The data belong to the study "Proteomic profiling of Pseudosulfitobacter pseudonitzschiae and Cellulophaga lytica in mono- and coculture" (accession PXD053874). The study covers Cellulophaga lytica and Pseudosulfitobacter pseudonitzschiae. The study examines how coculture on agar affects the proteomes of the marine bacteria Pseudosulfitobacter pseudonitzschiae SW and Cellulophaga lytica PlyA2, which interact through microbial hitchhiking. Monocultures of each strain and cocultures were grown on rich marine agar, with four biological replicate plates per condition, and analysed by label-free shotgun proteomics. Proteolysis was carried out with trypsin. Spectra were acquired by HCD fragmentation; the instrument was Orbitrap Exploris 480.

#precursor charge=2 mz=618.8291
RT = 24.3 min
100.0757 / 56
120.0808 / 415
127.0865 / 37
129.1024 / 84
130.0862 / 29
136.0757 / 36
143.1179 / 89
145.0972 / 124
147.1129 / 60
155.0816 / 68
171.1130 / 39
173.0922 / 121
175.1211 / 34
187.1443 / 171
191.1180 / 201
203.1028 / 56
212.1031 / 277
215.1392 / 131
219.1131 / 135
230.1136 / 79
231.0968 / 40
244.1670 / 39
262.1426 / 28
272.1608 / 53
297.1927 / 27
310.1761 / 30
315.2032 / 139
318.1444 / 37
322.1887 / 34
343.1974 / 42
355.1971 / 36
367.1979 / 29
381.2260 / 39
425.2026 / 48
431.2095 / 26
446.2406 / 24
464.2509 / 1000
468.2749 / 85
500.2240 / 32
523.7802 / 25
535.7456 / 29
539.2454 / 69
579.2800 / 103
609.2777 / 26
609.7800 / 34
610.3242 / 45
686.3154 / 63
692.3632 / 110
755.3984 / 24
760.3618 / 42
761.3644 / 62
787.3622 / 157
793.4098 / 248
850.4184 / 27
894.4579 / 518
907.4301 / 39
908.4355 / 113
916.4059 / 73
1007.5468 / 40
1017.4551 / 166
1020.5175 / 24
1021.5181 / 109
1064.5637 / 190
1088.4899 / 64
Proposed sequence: ATGLTTIDPGYK
Match confidence: 99%
Modified residues: none
Theoretical neutral mass: 1235.6398 Da
Precursor error: +3.1 ppm
Share of listed intensity explained: 62%
Bonds covered: 10 of 11
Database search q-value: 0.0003
Source protein: Citrate synthase (Celly_2176, F0RF22)
Protein positions: 36-47
Taxon: Cellulophaga lytica
Precursor neutral mass: 1235.644 Da
Order taken from the database: A1-T2
Assigned peaks:
100.0757 / 56 <?>
120.0808 / 415 <?>
127.0865 / 37 <?>
129.1024 / 84 <y1-H2O>
130.0862 / 29 <y1-NH3>
136.0757 / 36 <imm(Y)>
143.1179 / 89 <internal GL-CO>
145.0972 / 124 <a2>
147.1129 / 60 <y1>
155.0816 / 68 <b2-H2O>
171.1130 / 39 <internal GL>
173.0922 / 121 <b2>
175.1211 / 34 <?>
187.1443 / 171 <internal LT-CO>
191.1180 / 201 <?>
203.1028 / 56 <internal TT>
212.1031 / 277 <b3-H2O>
215.1392 / 131 <internal LT>
219.1131 / 135 <?>
230.1136 / 79 <b3>
231.0968 / 40 <?>
244.1670 / 39 <?>
262.1426 / 28 <?>
272.1608 / 53 <internal TGL>
297.1927 / 27 <?>
310.1761 / 30 <y2>
315.2032 / 139 <a4>
318.1444 / 37 <internal PGY>
322.1887 / 34 <?>
343.1974 / 42 <b4>
355.1971 / 36 <?>
367.1979 / 29 <y3>
381.2260 / 39 <?>
425.2026 / 48 <?>
431.2095 / 26 <?>
446.2406 / 24 <y4-H2O>
464.2509 / 1000 <y4>
468.2749 / 85 <?>
500.2240 / 32 <?>
523.7802 / 25 <y10-H2O++>
535.7456 / 29 <?>
539.2454 / 69 <?>
579.2800 / 103 <y5>
609.2777 / 26 <?>
609.7800 / 34 <?>
610.3242 / 45 <?>
686.3154 / 63 <?>
692.3632 / 110 <y6>
755.3984 / 24 <b8-H2O>
760.3618 / 42 <?>
761.3644 / 62 <?>
787.3622 / 157 <?>
793.4098 / 248 <y7>
850.4184 / 27 <?>
894.4579 / 518 <y8>
907.4301 / 39 <?>
908.4355 / 113 <?>
916.4059 / 73 <?>
1007.5468 / 40 <y9>
1017.4551 / 166 <?>
1020.5175 / 24 <?>
1021.5181 / 109 <?>
1064.5637 / 190 <y10>
1088.4899 / 64 <?>